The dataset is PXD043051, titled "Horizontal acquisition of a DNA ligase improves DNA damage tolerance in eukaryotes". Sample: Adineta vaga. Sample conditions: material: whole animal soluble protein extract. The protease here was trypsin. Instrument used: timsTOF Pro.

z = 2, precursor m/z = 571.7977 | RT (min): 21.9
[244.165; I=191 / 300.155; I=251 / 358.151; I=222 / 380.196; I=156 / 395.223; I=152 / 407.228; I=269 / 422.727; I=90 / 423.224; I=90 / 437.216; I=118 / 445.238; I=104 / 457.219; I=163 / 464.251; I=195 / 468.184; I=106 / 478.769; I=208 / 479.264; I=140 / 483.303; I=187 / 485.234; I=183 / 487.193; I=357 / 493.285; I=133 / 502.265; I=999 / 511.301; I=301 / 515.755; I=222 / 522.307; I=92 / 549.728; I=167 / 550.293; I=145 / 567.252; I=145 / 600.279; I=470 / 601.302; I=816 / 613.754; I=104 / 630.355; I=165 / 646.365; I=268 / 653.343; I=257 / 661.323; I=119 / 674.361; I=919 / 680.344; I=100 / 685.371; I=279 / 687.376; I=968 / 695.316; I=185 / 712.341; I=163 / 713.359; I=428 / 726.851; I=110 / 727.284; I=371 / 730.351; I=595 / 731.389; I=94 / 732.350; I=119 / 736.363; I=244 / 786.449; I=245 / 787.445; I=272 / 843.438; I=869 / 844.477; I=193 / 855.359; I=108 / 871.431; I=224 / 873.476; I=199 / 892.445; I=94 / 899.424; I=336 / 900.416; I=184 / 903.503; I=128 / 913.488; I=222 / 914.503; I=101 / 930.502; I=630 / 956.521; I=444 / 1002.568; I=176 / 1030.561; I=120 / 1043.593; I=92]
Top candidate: GELIEHGYPK (prob. 0.65) or GELLEHGYPK (prob. 0.30)
The I/L forms fit the peaks equally well.
Interpreted peaks for the first candidate: 244.165 = y2 | 300.155 = b3 | 358.151 = int(HGY) | 380.196 = int(IEH) | 395.223 = b4-H2O | 407.228 = y3 | 437.216 = int(IEHG) | 464.251 = y4 | 478.769 = y8++ | 487.193 = int(EHGY) | 601.302 = y5 | 661.323 = b6-H2O | 712.341 = y6-H2O | 730.351 = y6 | 736.363 = b7 | 843.438 = y7 | 871.431 = a8 | 899.424 = b8 | 956.521 = y8